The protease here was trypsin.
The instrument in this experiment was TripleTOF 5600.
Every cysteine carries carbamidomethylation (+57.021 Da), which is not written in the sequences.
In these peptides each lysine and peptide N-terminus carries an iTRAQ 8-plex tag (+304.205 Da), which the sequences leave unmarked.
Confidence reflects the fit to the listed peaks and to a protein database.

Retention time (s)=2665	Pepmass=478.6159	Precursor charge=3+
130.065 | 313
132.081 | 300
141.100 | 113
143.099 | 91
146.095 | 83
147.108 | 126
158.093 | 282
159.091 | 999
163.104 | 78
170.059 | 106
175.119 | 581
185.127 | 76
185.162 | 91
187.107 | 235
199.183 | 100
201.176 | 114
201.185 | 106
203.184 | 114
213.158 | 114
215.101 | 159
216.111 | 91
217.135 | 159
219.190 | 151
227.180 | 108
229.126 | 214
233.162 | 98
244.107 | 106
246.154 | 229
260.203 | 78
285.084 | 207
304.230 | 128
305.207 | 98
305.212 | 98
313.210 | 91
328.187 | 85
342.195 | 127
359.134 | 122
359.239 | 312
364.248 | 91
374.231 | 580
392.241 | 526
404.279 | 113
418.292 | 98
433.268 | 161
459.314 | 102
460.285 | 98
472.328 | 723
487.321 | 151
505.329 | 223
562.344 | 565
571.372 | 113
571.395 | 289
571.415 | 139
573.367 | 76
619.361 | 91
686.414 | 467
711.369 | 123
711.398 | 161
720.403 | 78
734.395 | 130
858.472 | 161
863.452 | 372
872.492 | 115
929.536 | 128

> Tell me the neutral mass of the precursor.
1432.826 Da, calculated as (m/z − 1.00728) × 3.

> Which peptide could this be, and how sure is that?
SLGWDVLLAR (confidence 0.99)

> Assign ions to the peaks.
m/z 175.119: y1
m/z 246.154: y2
m/z 359.239: y3
m/z 472.328: y4
m/z 571.395: y5
m/z 686.414: y6
m/z 872.492: y7
m/z 929.536: y8
m/z 392.241: b1
m/z 505.329: b2
m/z 562.344: b3
m/z 863.452: b5
m/z 158.093: y1-17
m/z 229.126: y2-17
m/z 487.321: b2-18
m/z 364.248: a1
m/z 185.127: LA internal
m/z 185.162: VL-28 internal
m/z 187.107: DV-28 internal
m/z 213.158: VL internal
m/z 215.101: DV internal
m/z 216.111: GW-28 internal
m/z 244.107: GW internal
m/z 328.187: DVL internal
m/z 359.134: GWD internal
m/z 159.091: imm. W
m/z 305.212: intact tag

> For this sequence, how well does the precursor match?
Calculation gives m/z 478.6188, hence an error of -6.0 ppm.